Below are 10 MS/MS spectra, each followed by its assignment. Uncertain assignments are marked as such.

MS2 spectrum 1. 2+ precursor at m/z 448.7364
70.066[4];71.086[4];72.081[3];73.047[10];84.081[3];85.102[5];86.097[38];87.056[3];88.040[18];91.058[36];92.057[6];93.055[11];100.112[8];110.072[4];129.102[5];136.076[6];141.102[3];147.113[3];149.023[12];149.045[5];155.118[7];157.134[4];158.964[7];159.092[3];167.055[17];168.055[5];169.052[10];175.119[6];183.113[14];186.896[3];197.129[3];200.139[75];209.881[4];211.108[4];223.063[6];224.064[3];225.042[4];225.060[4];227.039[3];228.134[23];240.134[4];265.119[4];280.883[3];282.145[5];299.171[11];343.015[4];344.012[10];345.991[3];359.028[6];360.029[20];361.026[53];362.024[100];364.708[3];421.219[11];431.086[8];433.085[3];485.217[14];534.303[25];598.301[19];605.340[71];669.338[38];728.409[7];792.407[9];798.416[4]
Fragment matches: 86.097 Imm-L/I, 87.056 a_1, 136.076 Imm-Y, 175.119 y_1, 200.139 a_2, 211.108 b_2-17, 228.134 b_2, 282.145 b_3-17, 299.171 b_3, 421.219 y_3-64, 485.217 y_3, 534.303 y_4-64, 598.301 y_4, 605.340 y_5-64, 669.338 y_5
Possible sequences:
  NLALYM(+15.99)R: high, 98%
Chemical formula: C39H65N11O11S
Mass error: -0.4 ppm
Explained intensity: 42%
Bonds covered: 4 of 6
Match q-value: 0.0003
Taxon: Nitrososphaera viennensis

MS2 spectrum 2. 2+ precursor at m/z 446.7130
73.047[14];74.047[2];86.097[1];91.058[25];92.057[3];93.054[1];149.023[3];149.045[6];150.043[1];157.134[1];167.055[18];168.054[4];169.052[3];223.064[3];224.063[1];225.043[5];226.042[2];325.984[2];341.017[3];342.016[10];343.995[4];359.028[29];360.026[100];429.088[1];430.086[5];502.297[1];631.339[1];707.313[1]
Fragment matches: 86.097 Imm-L/I, 502.297 y_4, 631.339 y_5
Possible sequences:
  M(+15.99)NEDLVR: fairly high, 90%
Chemical formula: C35H61N11O14S
Mass error: -0.6 ppm
Explained intensity: 1%
Bonds covered: 2 of 6
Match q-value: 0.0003
Taxon: Nitrososphaera viennensis

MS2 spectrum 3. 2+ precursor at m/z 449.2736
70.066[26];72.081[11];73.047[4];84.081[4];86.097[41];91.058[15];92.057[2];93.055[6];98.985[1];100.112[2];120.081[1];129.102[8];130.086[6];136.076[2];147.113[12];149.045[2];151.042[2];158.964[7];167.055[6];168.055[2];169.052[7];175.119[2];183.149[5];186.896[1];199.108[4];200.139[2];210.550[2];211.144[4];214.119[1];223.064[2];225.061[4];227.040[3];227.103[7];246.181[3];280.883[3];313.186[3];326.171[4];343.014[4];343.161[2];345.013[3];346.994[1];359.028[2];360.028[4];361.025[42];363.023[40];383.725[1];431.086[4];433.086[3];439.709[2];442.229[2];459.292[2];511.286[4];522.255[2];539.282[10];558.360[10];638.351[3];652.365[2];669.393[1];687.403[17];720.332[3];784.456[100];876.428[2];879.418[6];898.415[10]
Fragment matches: 70.066 Imm-P, 72.081 Imm-V, 84.081 Imm-K-17, 86.097 Imm-L/I, 129.102 y_1-18, 130.086 y_1-17, 147.113 y_1, 183.149 a_2, 199.108 PE-28 internal, 211.144 b_2, 214.119 VN internal, 227.103 PE internal, 246.181 y_2, 313.186 VNV internal, 326.171 PEV internal, 343.161 EVN internal, 383.725 y_7-18^2+, 442.229 EVNV internal, 459.292 y_4, 539.282 PEVNV internal, 558.360 y_5, 638.351 PEVNVV internal, 652.365 b_6, 669.393 y_6-18, 687.403 y_6, 784.456 y_7
Possible sequences:
  LPEVNVVK: high, 99%
Chemical formula: C41H72N10O12
Mass error: -0.5 ppm
Explained intensity: 58%
Bonds covered: 6 of 7
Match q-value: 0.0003

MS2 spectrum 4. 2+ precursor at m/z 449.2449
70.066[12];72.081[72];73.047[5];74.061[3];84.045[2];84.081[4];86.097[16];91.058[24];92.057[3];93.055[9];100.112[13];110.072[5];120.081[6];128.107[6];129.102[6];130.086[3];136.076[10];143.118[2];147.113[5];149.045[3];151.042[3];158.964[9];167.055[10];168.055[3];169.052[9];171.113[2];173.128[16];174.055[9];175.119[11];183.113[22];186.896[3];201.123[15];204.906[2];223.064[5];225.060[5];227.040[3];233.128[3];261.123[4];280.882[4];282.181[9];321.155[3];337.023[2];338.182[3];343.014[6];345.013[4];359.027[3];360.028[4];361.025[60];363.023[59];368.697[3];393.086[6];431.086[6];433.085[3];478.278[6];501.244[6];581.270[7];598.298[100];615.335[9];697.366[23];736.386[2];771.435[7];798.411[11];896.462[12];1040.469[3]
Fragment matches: 70.066 Imm-P, 72.081 Imm-V, 74.061 Imm-T, 136.076 Imm-Y, 173.128 a_2, 175.119 y_1, 183.113 b_2-18, 201.123 b_2, 233.128 PY-28 internal, 261.123 PY internal, 282.181 b_3-18, 321.155 y_2-17, 338.182 y_2, 501.244 y_3, 581.270 y_4-17, 598.298 y_4, 697.366 y_5, 798.411 y_6
Possible sequences:
  VTVPYYR: high, 99%
Chemical formula: C43H64N10O11
Mass error: -0.4 ppm
Explained intensity: 47%
Bonds covered: 6 of 6
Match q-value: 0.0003
Taxon: Nitrososphaera viennensis

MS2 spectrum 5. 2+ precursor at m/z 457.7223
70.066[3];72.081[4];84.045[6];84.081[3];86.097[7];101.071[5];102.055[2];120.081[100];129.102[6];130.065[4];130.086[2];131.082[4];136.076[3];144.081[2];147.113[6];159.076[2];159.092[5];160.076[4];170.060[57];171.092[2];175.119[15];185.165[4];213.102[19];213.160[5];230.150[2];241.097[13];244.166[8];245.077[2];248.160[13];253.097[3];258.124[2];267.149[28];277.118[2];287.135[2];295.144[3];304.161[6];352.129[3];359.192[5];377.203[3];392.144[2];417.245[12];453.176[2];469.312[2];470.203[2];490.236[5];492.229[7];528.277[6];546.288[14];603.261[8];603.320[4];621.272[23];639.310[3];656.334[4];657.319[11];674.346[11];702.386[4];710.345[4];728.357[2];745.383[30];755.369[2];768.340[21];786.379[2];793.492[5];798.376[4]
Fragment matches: 70.066 Imm-P, 84.045 Imm-E-18, 84.081 Imm-K-17, 101.071 a_1, 102.055 Imm-E, 129.102 y_1-18, 130.086 y_1-17, 147.113 y_1, 244.166 y_2, 768.340 b_7, 786.379 y_7
Possible sequences:
  QAENPMPK: medium, 80%

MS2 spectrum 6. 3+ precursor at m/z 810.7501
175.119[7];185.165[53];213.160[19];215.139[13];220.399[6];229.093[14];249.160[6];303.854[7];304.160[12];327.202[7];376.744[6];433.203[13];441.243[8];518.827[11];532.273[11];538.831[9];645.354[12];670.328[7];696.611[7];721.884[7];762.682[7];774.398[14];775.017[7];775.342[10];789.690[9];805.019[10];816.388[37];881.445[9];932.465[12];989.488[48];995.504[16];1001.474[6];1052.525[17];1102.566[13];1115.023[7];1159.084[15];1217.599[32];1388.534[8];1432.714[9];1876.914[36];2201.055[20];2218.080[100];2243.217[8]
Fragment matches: 175.119 y_1, 185.165 a_2, 213.160 b_2, 215.139 LT internal, 229.093 NN internal, 304.160 y_2, 327.202 b_3, 433.203 y_3, 441.243 b_4, 532.273 y_4, 645.354 y_5, 774.398 y_6, 881.445 y_16^2+, 932.465 y_8, 989.488 y_9, 995.504 y_18^2+, 1052.525 y_19^2+, 1102.566 y_10, 1159.084 y_21^2+, 1217.599 y_11, 1432.714 y_13, 1876.914 y_17, 2201.055 y_20-17, 2218.080 y_20
Possible sequences:
  IVNNLDDLTSKDLGSAELVEER: high, 99%
Chemical formula: C102H172N28O40
Mass error: -0.0 ppm
Explained intensity: 74%
Bonds covered: 17 of 21
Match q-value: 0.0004

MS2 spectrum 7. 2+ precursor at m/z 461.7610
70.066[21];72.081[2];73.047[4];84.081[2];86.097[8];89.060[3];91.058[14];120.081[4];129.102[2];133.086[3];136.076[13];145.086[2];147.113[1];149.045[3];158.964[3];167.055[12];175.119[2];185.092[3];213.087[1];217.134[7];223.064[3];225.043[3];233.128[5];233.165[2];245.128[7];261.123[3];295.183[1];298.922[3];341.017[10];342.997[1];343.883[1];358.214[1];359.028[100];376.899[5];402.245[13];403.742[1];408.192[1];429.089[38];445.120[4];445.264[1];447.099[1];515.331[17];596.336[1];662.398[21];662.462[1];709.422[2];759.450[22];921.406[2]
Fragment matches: 70.066 Imm-P, 86.097 Imm-L/I, 120.081 Imm-F, 136.076 Imm-Y, 175.119 y_1, 233.128 a_2, 261.123 b_2, 358.214 PFI internal, 402.245 y_4, 408.192 b_3, 515.331 y_5, 662.398 y_6, 759.450 y_7
Possible sequences:
  YPFIGGLR: high, 99%
Chemical formula: C45H67N11O10
Mass error: +0.2 ppm
Explained intensity: 35%
Bonds covered: 5 of 7
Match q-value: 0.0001
Taxon: Nitrososphaera viennensis

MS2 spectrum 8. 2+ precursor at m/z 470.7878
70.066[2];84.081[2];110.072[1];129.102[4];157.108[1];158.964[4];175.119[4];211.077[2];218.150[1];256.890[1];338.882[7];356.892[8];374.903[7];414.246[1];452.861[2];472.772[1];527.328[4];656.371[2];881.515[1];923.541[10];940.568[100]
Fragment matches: 70.066 Imm-P, 84.081 Imm-K-17, 157.108 y_1-18, 175.119 y_1, 414.246 b_3, 527.328 y_5, 656.371 y_6, 940.568 precursor
Possible sequences:
  RKEPVGVR: fairly high, 90%
Chemical formula: C40H73N15O11
Mass error: -0.4 ppm
Explained intensity: 70%
Bonds covered: 3 of 7
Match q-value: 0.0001
Taxon: Nitrososphaera viennensis

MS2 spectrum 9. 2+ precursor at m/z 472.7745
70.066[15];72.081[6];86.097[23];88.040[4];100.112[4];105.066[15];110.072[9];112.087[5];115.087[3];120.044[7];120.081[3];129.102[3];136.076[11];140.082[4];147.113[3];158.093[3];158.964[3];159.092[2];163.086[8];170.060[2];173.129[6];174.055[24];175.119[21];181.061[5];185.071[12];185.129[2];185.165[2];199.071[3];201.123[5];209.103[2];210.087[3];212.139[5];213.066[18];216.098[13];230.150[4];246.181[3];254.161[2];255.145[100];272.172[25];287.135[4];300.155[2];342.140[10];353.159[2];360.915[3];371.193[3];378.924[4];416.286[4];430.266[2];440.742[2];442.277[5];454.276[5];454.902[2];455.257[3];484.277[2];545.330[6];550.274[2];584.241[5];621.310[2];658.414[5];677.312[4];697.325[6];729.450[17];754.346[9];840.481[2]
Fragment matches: 72.081 Imm-V, 86.097 Imm-L/I, 129.102 y_1-18, 147.113 y_1, 246.181 y_2, 416.286 y_4, 545.330 y_5
Possible sequences:
  TLQGELGVK: fairly high, 90%
Chemical formula: C41H73N11O14
Mass error: +0.6 ppm
Explained intensity: 10%
Bonds covered: 4 of 8
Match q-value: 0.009
Taxon: Nitrososphaera viennensis

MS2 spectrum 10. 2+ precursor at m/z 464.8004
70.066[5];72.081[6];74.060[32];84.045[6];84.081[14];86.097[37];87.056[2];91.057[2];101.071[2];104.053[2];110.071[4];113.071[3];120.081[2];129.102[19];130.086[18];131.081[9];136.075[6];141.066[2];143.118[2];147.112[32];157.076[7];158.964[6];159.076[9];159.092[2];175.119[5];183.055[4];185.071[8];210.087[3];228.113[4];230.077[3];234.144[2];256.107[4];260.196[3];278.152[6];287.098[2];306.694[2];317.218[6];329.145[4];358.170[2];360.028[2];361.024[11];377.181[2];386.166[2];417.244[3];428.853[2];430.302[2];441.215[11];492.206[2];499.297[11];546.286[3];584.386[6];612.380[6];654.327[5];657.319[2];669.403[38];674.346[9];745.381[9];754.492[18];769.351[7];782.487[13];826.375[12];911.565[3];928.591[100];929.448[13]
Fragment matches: 74.060 Imm-T, 84.081 Imm-K-17, 86.097 Imm-L/I, 129.102 y_1-18, 130.086 y_1-17, 147.112 y_1, 260.196 y_2, 306.694 b_6^2+, 317.218 y_3, 430.302 y_4, 499.297 b_5, 584.386 a_6, 612.380 b_6, 669.403 b_7, 754.492 a_8, 782.487 b_8, 928.591 precursor
Possible sequences:
  RGTLAIGIK: high, 98%
Chemical formula: C41H77N13O11
Mass error: -0.3 ppm
Explained intensity: 62%
Bonds covered: 4 of 8
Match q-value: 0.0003
Taxon: Nitrososphaera viennensis

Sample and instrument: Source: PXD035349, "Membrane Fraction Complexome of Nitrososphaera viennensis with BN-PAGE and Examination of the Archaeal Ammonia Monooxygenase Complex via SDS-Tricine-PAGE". Source organism: Nitrososphaera viennensis EN76. Protein cleavage by trypsin. Spectrometer: Q Exactive HF. Fragments with a clear isotope pattern were recalculated as singly charged ions.